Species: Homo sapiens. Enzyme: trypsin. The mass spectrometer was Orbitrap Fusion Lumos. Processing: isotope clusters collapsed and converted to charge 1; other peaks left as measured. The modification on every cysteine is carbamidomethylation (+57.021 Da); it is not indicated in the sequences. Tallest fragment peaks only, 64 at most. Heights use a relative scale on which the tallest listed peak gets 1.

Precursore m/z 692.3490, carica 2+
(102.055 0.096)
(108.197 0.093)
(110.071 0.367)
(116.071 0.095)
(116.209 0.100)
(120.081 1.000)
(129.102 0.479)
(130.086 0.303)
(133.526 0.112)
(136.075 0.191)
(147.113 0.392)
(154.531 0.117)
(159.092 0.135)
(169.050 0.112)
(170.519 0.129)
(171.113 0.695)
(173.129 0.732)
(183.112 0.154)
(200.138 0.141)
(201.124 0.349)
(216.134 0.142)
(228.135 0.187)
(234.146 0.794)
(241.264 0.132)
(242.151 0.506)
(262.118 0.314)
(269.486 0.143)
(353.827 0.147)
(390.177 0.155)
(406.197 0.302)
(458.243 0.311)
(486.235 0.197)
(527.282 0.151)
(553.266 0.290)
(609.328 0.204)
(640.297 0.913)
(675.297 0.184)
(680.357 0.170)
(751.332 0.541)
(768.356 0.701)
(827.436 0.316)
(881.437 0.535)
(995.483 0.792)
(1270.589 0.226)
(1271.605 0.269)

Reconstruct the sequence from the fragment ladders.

A neutral mass of 1382.683 Da follows from the precursor at m/z 692.3490 with charge 2+.

From the C-terminus, the y series, with water plus one proton (19.018) as its origin:
y1 147.113: +128.095 = K
y2 234.146: +87.033 = S
y4 406.197: +172.051 = possibly D + G (order not shown)
y5 553.266: +147.069 = F
y6 640.297: +87.031 = S
y7 768.356: +128.059 = Q
y8 881.437: +113.081 = L/I
y9 995.483: +114.046 = N
Interval from the last y ion to the full peptide (MH+): 388.21 = an unread stretch

For the b series, read from the N-terminus and start from a proton (1.007):
b2 171.113: +170.106 = possibly A + V, or G + L/I (order not shown)
b3 242.151: +71.038 = A

Across the two ladders, b 242.151 to the complement of y 995.483: 147.06 = F

Sequence with mass gaps: <170.106>AFNLQSF<172.051>SK. Each L may be isoleucine.

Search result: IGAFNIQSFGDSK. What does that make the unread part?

- IG: calculated 170.106, observed 170.106
- GD: calculated 172.048, observed 172.051
Calculated mass 1382.683 Da; observed 1382.683 Da.

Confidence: secure
Peak annotations:
* 120.08 = imm(F)
* 640.30 = y6
* 234.15 = y2
* 995.48 = y9
* 768.36 = y7
* 171.11 = b2
* 751.33 = y7-NH3
* 881.44 = y8
* 242.15 = b3
* 129.10 = y1-H2O
* 147.11 = y1
* 262.12 = int. FN
* 130.09 = y1-NH3
* 406.20 = y4
* 553.27 = y5
* 486.24 = b5-NH3
* 228.14 = int. NI
* 390.18 = int. GAFN
* 216.13 = y2-H2O
* 200.14 = int. NI-CO